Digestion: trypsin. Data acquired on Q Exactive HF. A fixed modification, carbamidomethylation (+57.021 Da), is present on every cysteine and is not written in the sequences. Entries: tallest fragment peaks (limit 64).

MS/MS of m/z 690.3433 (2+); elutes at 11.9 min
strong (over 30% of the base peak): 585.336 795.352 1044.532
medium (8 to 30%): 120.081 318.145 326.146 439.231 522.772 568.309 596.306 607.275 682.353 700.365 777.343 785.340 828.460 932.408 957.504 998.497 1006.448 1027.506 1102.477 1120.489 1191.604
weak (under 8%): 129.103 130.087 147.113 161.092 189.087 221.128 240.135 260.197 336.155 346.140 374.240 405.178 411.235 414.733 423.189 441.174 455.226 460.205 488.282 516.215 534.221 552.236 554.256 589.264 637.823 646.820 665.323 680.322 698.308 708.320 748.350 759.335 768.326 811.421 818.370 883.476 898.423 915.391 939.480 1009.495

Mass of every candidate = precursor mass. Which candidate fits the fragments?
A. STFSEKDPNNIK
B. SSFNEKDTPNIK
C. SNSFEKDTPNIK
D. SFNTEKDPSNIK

Option A. A count of matched b and y ions gives 22 for A, 6 for B, 6 for C and 7 for D.

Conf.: confident
Explained peaks: 120.081 immonium F, 129.103 y_1-18, 130.087 y_1-17, 147.113 y_1, 161.092 a_2, 189.087 b_2, 260.197 y_2, 318.145 b_3-18, 326.146 int(PNN), 336.155 b_3, 374.240 y_3, 405.178 b_4-18, 414.733 y_7^2+, 423.189 b_4, 439.231 int(PNNI), 441.174 int(DPNN), 455.226 int(KDPN), 460.205 int(SEKD), 488.282 y_4, 522.772 y_9^2+, 534.221 b_5-18, 552.236 b_5, 568.309 y_5-17, 585.336 y_5, 596.306 y_10^2+, 637.823 y_11-18^2+, 646.820 y_11^2+, 680.322 b_6, 682.353 y_6-18, 700.365 y_6, 777.343 b_7-18, 795.352 b_7, 811.421 y_7-17, 828.460 y_7, 939.480 y_8-18, 957.504 y_8, 1006.448 b_9, 1027.506 y_9-17, 1044.532 y_9, 1102.477 b_10-18, 1120.489 b_10, 1191.604 y_10